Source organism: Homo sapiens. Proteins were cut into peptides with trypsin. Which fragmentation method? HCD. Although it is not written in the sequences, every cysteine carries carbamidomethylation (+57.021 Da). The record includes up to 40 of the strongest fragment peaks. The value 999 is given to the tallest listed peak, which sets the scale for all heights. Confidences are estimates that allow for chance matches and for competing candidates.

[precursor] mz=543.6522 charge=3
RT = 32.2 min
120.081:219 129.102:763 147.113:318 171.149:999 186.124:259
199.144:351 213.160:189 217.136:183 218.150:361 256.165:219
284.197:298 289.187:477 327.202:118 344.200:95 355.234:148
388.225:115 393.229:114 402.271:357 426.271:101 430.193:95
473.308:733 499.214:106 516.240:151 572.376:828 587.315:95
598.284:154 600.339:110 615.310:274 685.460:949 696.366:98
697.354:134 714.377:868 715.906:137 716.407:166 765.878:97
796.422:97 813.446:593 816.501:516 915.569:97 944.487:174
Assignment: VVGKDTNVMLVALAAK (confidence 0.99)
PTMs: none | Chemical formula: C72H129N19O21S | Theoretical neutral mass: 1627.9331 Da | Share of listed intensity explained: 87% | Bonds covered: 12 of 15 | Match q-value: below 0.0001 | Protein match: Cytoskeleton-associated protein 5 (CKAP5, Q14008) | Protein's organism: Homo sapiens | Observed mass: 1627.935 Da | Order taken from the database: K4-T6
Identified fragments: 129.102 = y1-H2O, 147.113 = y1, 171.149 = a2, 186.124 = int(GK), 199.144 = b2, 213.160 = int(LV), 218.150 = y2, 256.165 = b3, 284.197 = int(LVA), 289.187 = y3, 327.202 = int(ALAA), 344.200 = int(VML), 355.234 = int(VALA), 402.271 = y4, 430.193 = int(DTNV), 473.308 = y5, 572.376 = y6, 600.339 = b6, 685.460 = y7, 696.366 = b7-H2O, 697.354 = b7-NH3, 714.377 = b7, 715.906 = y14^2+, 716.407 = y14^2+ iso1, 796.422 = b8-NH3, 813.446 = b8, 816.501 = y8, 915.569 = y9, 944.487 = b9